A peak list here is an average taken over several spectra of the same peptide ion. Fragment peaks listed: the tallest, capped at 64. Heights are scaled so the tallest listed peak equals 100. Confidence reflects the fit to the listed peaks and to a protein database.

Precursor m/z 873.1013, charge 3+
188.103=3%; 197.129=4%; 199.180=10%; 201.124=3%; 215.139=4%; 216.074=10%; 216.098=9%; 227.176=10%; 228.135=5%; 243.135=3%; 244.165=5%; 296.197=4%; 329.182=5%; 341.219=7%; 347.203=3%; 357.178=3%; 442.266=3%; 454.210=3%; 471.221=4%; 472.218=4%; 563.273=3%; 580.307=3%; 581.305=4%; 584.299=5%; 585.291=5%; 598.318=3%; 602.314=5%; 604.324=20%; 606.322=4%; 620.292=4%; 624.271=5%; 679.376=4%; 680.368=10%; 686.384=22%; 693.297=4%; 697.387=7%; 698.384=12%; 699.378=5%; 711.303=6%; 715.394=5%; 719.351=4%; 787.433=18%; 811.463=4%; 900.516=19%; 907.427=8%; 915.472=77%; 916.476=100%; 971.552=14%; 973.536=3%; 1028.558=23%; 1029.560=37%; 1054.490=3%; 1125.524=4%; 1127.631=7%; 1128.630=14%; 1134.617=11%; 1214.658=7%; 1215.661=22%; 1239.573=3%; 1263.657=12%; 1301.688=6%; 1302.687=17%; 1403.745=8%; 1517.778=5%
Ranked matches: {"NHDTGVSPVFAGG(ox)VEYAITPEIATR": "99%"}
Mods: oxidation on G13
Intensity explained: 20%
Cleavages seen: 12 of 24
Protein match: Outer membrane protein A (ompA, P0A910)
Organism: Escherichia coli
Order not fixed by the main ion series: N1-V6, P8-V9, G12-V14, P20-I22, A23-R25
Peak annotations:
686.384  y6
900.516  y8
787.433  y7
971.552  y9
1263.657  y11
1134.617  y10
907.427  b9
711.303  b7
624.271  b6
693.297  b7-H2O
1125.524  b11
563.273  b11(2+)
1054.490  b10
347.203  y3
454.210  b9(2+)

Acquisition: The biological material was derived from Escherichia coli. MS2 fragmentation method: HCD.